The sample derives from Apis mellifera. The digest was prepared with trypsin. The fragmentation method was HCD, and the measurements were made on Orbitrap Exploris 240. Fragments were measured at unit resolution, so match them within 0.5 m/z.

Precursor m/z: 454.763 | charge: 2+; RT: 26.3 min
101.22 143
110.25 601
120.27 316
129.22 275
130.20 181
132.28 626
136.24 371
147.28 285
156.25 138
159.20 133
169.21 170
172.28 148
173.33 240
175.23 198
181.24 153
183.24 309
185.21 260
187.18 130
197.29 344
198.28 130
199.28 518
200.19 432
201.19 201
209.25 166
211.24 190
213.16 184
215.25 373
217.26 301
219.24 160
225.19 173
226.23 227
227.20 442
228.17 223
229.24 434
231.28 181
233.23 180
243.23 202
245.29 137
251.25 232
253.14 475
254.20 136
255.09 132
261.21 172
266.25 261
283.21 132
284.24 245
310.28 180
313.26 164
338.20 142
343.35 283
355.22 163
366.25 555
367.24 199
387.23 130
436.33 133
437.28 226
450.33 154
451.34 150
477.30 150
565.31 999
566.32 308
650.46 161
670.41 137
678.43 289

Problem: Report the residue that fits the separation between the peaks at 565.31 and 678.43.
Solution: With a residue mass of 113.08, leucine or isoleucine (L/I) matches the gap of 113.12.

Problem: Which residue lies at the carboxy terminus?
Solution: That is leucine or isoleucine (L/I).

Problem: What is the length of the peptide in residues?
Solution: 8 residues long.

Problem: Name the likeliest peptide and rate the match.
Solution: AQIHDIVL
Match probability: 95%

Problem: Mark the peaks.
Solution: 565.31 (b5), 132.28 (y1), 110.25 (H immonium), 183.24 (b2-NH3), 566.32 (b5 isotope), 678.43 (b6), 213.16 (y2-H2O), 231.28 (y2), 313.26 (b3), 450.33 (b4), 172.28 (a2)

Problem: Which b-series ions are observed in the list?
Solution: b3, b4, b5 and b6.